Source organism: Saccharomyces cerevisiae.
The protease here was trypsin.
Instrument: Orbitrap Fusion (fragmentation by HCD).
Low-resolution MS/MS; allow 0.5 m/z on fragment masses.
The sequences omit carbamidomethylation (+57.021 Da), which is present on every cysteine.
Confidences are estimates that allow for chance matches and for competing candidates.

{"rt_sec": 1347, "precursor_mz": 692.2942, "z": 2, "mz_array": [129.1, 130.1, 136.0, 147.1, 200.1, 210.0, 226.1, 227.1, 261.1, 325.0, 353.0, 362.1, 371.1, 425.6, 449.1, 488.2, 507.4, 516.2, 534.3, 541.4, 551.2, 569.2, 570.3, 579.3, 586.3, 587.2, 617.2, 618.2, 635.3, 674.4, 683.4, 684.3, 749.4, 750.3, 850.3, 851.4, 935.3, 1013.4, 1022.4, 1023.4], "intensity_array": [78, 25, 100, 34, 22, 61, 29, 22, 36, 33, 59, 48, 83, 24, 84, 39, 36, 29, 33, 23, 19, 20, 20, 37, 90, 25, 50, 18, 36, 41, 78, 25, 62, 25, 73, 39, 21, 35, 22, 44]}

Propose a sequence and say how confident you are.
- (-17.03)-QDGSYTYHSTNK (prob. 99%)

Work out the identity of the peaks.
m/z 129.1: y1-H2O
m/z 136.0: imm(Y)
m/z 147.1: y1
m/z 210.0: b2-NH3
m/z 261.1: y2
m/z 353.0: b4-H2O
m/z 362.1: y3
m/z 371.1: b4
m/z 425.6: y7²⁺
m/z 449.1: y4
m/z 507.4: y8²⁺
m/z 516.2: b5-H2O
m/z 551.2: y9²⁺
m/z 569.2: y5-NH3
m/z 579.3: y10²⁺
m/z 586.3: y5
m/z 587.2: y5+i
m/z 617.2: b6-H2O
m/z 618.2: b6-H2O+i
m/z 635.3: b6
m/z 683.4: p-H2O²⁺
m/z 749.4: y6
m/z 750.3: y6+i
m/z 850.3: y7
m/z 851.4: y7+i
m/z 935.3: b8
m/z 1013.4: y8
m/z 1022.4: b9

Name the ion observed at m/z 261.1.
m/z 261.1, ion y2, the last 2 residues (NK), charge 1+.

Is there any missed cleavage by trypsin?
Count: 0.

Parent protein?
Actin-like protein ARP9 (ARP9, Q05123), residues 47 to 58.

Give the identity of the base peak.
m/z 136.0 represents imm(Y), namely the immonium ion of tyrosine.